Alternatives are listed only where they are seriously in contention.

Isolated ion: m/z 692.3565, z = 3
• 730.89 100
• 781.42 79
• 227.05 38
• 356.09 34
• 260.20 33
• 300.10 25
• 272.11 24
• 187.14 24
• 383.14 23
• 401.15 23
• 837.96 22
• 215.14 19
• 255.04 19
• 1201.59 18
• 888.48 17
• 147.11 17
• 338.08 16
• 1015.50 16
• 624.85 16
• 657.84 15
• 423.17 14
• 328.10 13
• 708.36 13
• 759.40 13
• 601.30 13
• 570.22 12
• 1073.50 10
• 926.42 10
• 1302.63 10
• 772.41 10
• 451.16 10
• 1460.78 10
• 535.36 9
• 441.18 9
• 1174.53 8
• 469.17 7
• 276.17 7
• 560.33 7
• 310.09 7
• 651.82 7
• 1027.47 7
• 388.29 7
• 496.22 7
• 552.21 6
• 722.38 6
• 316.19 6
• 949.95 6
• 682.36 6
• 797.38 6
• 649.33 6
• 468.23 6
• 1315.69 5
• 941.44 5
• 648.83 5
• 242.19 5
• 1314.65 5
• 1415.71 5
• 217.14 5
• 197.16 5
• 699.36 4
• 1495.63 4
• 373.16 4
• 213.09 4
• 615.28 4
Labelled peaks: y1 +K = 147.11; y2 +L = 260.20; y3 +K = 388.29; y4 +F = 535.36; y9(2+) = 560.33; y10(2+) +E = 624.85; y11(2+) +D = 682.36; y12 +P = 1460.78; y12(2+) = 730.89; y13(2+) +T = 781.42; y14(2+) +I = 837.96; y15(2+) +T = 888.48; b2 +C(nem)A = 300.10; b3 +T = 401.15; b5 +IT = 615.28; y2-H2O = 242.19; y12-NH3(2+) = 722.38; y13-H2O(2+) = 772.41; b3-H2O = 383.14; b4-H2O = 496.22; a2 = 272.11; a3 = 373.16; internal-TI-CO = 187.14; internal-PD = 213.09; internal-TI = 215.14; internal-FK = 276.17; internal-TIT = 316.19
Hits:
1. C(nem)ATITPDEARVEEFKLK 99%
Calculated mass: 2074.0405 Da
Mass error: +3.5 ppm
Intensity explained: 57%
Bond coverage: 11 of 16
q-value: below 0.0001
Protein match: Isocitrate dehydrogenase [NADP], mitochondrial (Idh2, P56574)
Location: 113-129
Organism: Rattus norvegicus
Observed mass: 2074.048 Da

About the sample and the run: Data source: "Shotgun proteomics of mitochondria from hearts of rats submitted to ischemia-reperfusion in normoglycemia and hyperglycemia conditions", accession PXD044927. The sample material stems from Rattus norvegicus. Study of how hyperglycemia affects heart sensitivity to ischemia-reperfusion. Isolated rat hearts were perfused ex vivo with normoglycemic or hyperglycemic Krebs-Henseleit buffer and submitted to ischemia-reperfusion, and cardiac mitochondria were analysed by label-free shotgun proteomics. Experimental condition: material: cardiac mitochondria; treatment: ex vivo ischemia-reperfusion; medium: hyperglycemic Krebs-Henseleit buffer. Digestion protease: trypsin. The data come from Q Exactive HF.